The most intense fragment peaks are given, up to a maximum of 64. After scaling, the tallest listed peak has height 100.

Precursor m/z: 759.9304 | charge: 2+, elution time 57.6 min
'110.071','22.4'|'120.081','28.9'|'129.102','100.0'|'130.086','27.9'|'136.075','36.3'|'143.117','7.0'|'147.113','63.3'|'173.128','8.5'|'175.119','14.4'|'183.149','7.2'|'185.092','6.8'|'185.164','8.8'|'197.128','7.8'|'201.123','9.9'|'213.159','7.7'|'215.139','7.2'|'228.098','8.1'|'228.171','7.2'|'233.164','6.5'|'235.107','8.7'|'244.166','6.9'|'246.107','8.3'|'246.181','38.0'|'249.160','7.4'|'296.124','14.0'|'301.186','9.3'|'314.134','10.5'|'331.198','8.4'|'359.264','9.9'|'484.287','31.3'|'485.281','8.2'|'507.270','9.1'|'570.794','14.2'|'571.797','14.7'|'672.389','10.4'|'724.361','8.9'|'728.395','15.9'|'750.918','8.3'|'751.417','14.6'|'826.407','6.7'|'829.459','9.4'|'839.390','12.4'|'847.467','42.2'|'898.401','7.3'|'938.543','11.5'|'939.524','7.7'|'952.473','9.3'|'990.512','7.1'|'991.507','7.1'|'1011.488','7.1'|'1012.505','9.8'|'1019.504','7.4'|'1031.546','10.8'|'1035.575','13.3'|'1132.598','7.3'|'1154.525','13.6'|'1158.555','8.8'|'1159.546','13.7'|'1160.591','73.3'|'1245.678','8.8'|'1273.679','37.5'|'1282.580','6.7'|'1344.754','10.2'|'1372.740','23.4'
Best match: RVIDLYSPSEIVK (very strong)
Calculated mass: 1517.8453 Da
Error: +0.6 ppm
Share of listed intensity explained: 64%
Bonds covered: 6 of 12
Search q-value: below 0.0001
Peaks accounted for: 129.102 (y(1)-H2O), 130.086 (y(1)-NH3), 136.075 (Y immonium), 147.113 (y(1)), 185.092 (internal SP), 185.164 (internal VI-CO), 213.159 (internal VI), 228.171 (y(2)-H2O), 246.181 (y(2)), 296.124 (internal PSE-H2O), 314.134 (internal PSE), 359.264 (y(3)), 484.287 (b(4)), 507.270 (b(9)-H2O 2+), 571.797 (b(10)-H2O 2+), 672.389 (y(6)), 750.918 (p-H2O 2+), 751.417 (p-NH3 2+), 829.459 (b(7)-H2O), 847.467 (b(7)), 1031.546 (b(9)), 1035.575 (y(9)), 1132.598 (y(10)-H2O), 1160.591 (b(10)), 1245.678 (y(11)-H2O), 1273.679 (b(11)), 1344.754 (y(12)-H2O), 1372.740 (b(12))

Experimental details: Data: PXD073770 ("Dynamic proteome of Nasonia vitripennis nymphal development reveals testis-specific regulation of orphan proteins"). The origin of the sample is Nasonia vitripennis. The protein sample was treated with trypsin for digestion. Source instrument: Q Exactive HF.